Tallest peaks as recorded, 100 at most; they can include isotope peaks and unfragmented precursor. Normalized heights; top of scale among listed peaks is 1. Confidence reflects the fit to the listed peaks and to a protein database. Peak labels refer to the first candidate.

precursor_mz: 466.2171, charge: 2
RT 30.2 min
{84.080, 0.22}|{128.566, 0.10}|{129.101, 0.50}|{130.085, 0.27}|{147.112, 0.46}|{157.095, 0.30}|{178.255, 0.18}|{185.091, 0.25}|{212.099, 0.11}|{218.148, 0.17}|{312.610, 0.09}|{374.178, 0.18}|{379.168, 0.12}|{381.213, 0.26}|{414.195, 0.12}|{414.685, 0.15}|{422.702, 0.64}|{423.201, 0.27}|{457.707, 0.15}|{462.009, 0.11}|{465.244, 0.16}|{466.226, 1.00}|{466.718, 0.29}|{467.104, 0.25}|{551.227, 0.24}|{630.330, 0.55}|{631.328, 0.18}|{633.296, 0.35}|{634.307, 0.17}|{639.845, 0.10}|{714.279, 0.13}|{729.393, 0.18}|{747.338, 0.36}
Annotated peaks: 147.112 is y1, 218.148 is y2, 381.213 is y3, 633.296 is y5, 747.338 is y6, 374.178 is y6^2+, 422.702 is y7^2+, 185.091 is b2, 551.227 is b5, 714.279 is b6, 129.101 is y1-H2O, 130.085 is y1-NH3, 157.095 is a2, 457.707 is parent-NH3^2+, 84.080 is Imm-K-NH3, 423.201 is y7^2+ 13C
First choice: SPNHDYAK - 0.99
Molecular formula: C40H58N12O14
Precursor mass error: +0.1 ppm
Explained intensity: 55%
Precursor neutral mass: 930.420 Da
Stretches of unproven order: H4-D5

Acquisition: The sample: organism: Saccharomyces cerevisiae. The digestion used trypsin. The data were collected using HCD fragmentation.